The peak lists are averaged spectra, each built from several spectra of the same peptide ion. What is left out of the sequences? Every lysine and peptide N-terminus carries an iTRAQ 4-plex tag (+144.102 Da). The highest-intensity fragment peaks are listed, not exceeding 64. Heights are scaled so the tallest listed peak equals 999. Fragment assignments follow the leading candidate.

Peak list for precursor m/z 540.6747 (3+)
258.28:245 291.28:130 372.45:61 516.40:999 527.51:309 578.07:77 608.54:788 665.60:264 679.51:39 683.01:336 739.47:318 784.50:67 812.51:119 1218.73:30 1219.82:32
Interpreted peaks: y1 +K = 291.28 | b1 +I = 258.28 | b7++ = 527.51 | b9++ +EF = 665.60 | y4-NH3 = 679.51
Candidates, best first:
#1 IIPALKEEFK: probable
Modifications: only the fixed ones
Elemental formula: C69[13C]9H130N15[15N]3O18
Theoretical neutral mass: 1619.0023 Da
Backbone bonds with an ion: 3 of 9
Organism: Arabidopsis thaliana
Residues the ladder does not order: I2-E7, E8-F9

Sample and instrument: The sample was sourced from Arabidopsis thaliana. Fragmentation = CID. The fragment scans are low resolution (about ±0.5 m/z).